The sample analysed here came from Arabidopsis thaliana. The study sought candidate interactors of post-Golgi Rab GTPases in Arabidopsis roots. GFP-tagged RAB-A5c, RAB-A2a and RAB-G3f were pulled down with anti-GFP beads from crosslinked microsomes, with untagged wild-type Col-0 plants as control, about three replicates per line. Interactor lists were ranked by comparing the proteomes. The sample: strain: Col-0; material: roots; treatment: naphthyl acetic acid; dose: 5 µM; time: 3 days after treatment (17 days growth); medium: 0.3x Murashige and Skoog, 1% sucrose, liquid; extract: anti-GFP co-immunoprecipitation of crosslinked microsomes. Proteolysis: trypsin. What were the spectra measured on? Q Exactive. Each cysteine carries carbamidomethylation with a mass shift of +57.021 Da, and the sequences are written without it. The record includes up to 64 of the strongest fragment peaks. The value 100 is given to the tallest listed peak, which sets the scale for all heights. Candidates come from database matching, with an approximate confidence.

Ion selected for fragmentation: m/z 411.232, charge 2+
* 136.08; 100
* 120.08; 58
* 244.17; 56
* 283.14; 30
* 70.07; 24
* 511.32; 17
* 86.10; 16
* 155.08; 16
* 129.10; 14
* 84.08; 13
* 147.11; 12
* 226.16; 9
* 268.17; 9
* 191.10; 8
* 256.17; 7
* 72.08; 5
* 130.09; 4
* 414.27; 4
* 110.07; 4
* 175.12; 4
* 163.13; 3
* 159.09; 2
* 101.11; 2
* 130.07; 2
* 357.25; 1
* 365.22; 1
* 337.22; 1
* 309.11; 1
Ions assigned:
imm(Y): 136.08
imm(F): 120.08
y2+: 244.17
a2+: 283.14
imm(P): 70.07
y5+: 511.32
imm(L/I): 86.10
internal PG: 155.08
y1-H2O+: 129.10
imm(K-NH3): 84.08
y1+: 147.11
y2-H2O+: 226.16
internal PGL: 268.17
y5++: 256.17
y1-NH3+: 130.09
y4+: 414.27
imm(K): 101.11
y3+: 357.25
internal PGLP: 365.22
Ranked matches: {"YFPGLPK": "99%"}
PTMs: none; Monoisotopic mass: 820.4483 Da; Intensity explained: 93%; Cleavages seen: 5 of 6